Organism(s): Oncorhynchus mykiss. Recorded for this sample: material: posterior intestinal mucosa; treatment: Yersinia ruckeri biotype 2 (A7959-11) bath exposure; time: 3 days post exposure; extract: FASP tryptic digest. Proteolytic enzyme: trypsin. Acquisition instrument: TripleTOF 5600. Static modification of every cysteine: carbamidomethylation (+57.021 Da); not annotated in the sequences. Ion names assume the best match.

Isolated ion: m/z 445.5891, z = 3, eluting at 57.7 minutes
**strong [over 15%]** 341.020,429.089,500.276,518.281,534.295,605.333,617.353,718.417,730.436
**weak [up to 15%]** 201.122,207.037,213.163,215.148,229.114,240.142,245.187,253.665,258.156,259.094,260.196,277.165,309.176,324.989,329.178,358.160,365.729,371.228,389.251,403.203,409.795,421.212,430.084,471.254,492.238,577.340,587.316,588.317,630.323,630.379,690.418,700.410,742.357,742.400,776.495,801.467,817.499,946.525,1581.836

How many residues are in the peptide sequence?
11 residues in total.

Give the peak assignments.
260.196: y(2) | 518.281: y(4) | 617.353: y(5) | 309.176: y(5)++ | 730.436: y(6) | 801.467: y(7) | 421.212: b(3) | 534.295: b(4) | 605.333: b(5) | 718.417: b(6) | 946.525: b(8) | 371.228: y(3)-H2O | 500.276: y(4)-H2O | 403.203: b(3)-H2O | 587.316: b(5)-H2O | 700.410: b(6)-H2O | 577.340: a(5) | 690.418: a(6) | 259.094: int EE | 358.160: int VEE

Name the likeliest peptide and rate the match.
KEYIALVEELK (0.99)

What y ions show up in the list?
y2, y4, y5, y6 and y7.

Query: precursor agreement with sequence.
Calculated m/z: 445.5904; error: -2.9 ppm.

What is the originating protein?
Acyl-CoA-binding protein (acbp, A0A8C7RYR6), residues 108 to 118; the same sequence is also encoded elsewhere (other genes: 2).